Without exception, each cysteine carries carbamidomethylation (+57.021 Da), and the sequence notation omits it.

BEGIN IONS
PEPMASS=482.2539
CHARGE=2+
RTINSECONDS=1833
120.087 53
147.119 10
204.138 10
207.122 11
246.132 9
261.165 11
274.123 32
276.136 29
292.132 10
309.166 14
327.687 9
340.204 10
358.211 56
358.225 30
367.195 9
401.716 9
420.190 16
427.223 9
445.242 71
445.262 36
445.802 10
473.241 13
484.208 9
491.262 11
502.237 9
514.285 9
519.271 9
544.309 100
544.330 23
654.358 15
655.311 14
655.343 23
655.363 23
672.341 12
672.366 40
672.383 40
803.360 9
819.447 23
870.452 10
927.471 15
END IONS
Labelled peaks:
147.12: y1
204.14: y2
261.17: y3
274.12: b3-18
276.14: int. FQ
292.13: b3
327.69: y7-18^2+
340.20: y4-18
358.21: y4
401.72: y8-17^2+
420.19: b4
427.22: y5-18
445.24: y5
473.24: prec-18^2+
491.26: a5
502.24: b5-17
519.27: b5
544.31: y6
654.36: y7-18
655.34: y7-17
672.37: y7
819.45: y8
Candidate peptides: {"GSFQVSPGGK": "confident"}
Modifications: none
Chemical formula: C42H66N12O14
Calculated mass: 962.4821 Da
Precursor mass error: +11.5 ppm
Intensity explained: 61%
Cleavages seen: 8 of 9
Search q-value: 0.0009
Protein match: Apolipophorin (APLP_1, A0A6A4WKX6)
Stretches of unproven order: G1-S2

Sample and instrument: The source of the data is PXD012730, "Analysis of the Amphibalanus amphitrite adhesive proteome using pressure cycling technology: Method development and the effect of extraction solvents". Biological source: Amphibalanus amphitrite. Conditions of this sample: material: adhesive (gummy glue). Enzymatic digestion was performed using trypsin. Mass spectrometer used: TripleTOF 5600.